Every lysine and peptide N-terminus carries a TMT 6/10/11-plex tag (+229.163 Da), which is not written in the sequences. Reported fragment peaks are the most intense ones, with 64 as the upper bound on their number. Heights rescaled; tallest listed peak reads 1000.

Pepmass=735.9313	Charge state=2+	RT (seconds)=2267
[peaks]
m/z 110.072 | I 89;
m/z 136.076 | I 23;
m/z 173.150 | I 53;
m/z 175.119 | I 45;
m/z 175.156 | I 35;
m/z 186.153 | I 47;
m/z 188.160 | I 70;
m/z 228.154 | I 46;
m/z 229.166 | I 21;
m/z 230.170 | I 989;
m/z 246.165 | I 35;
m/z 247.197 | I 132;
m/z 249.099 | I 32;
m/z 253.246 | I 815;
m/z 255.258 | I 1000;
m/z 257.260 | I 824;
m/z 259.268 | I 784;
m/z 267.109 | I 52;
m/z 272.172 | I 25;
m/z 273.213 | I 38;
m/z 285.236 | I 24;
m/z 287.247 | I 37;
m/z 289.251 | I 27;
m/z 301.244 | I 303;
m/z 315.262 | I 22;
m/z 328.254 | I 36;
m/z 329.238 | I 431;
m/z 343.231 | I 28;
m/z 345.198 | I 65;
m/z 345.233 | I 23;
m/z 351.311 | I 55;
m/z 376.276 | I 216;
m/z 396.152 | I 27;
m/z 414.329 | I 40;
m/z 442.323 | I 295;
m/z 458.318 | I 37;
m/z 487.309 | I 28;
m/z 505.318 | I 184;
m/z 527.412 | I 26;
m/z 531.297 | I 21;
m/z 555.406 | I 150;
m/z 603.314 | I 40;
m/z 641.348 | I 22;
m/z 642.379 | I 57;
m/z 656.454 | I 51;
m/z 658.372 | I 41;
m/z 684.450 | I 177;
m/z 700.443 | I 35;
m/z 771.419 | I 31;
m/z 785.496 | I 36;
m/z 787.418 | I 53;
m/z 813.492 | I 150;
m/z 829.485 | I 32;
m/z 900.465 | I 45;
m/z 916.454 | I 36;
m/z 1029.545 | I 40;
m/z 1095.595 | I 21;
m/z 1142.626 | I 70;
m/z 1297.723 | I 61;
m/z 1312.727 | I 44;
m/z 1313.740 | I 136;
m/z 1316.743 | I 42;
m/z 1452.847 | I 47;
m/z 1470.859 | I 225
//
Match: VLLEEH(+15.99)EK - 0.75
Measured neutral mass: 1469.848 Da
Annotation: 376.276 (y(1)), 505.318 (y(2)), 658.372 (y(3)), 787.418 (y(4)), 916.454 (y(5)), 1029.545 (y(6)), 1142.626 (y(7)), 329.238 (b(1)), 442.323 (b(2)), 555.406 (b(3)), 684.450 (b(4)), 813.492 (b(5)), 1095.595 (b(7)), 487.309 (y(2)-H2O), 641.348 (y(3)-NH3), 301.244 (a(1)), 414.329 (a(2)), 527.412 (a(3)), 656.454 (a(4)), 785.496 (a(5)), 1470.859 (prec), 110.072 (immonium H), 230.170 (tag ion)

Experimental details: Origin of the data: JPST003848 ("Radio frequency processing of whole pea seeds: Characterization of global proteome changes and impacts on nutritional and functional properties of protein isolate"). Sample organism: Lathyrus oleraceus subsp. oleraceus. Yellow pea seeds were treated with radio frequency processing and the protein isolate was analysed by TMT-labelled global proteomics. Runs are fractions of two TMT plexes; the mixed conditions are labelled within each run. Sample details: material: seed protein isolate. Digestion protease: trypsin. Instrument: Q Exactive.